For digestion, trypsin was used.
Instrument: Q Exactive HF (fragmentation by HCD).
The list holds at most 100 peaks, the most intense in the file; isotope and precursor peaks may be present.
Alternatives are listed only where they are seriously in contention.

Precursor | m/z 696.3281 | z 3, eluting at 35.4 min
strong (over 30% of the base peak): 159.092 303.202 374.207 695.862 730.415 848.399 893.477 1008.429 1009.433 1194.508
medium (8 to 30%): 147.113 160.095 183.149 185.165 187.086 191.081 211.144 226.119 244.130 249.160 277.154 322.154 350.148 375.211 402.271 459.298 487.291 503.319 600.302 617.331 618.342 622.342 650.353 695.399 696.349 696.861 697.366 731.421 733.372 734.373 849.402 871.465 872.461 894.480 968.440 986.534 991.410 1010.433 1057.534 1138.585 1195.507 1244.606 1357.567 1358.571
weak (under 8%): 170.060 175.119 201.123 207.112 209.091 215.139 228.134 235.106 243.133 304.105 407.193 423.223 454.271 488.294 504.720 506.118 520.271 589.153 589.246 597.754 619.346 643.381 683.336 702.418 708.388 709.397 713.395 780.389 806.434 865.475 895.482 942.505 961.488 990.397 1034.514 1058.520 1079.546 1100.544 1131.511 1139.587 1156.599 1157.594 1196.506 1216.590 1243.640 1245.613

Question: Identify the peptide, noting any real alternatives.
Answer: DKPIYIYWC[Carbamidomethyl]DDDTVGVK, secure

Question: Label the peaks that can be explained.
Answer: y1 147.113, y3 303.202, y4 402.271, y5 503.319, y6 618.342, y7 733.372, y8 848.399, y9 1008.429, y9++ 504.720, y10 1194.508, y10++ 597.754, y11 1357.567, b2 244.130, b5 617.331, b6 730.415, b7 893.477, b8 1079.546, y9-NH3 991.410, y10-NH3++ 589.246, b2-H2O 226.119, b5-NH3 600.302, a6 702.418, int PI-CO 183.149, int TV 201.123, int PI 211.144, int IY-CO 249.160, int IY 277.154, int YW-CO 322.154, int YW 350.148, int PIY 374.207, int PIYI 487.291, int C[Carbamidomethyl]DDD 506.118, int PIYIY 650.353, immonium W 159.092, immonium W 13C 160.095, int PIY 13C 375.211, int PIYI 13C 488.294, y6 13C 619.346, b6 13C 731.421, y7 13C 734.373, y8 13C 849.402, b7 13C 894.480, b7 13C2 895.482, y9 13C 1009.433, y9 13C2 1010.433, y10 13C 1195.507, y10 13C2 1196.506, y11 13C 1358.571

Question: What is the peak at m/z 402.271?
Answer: m/z 402.271 represents y4, namely the last 4 residues (VGVK), charge 1+.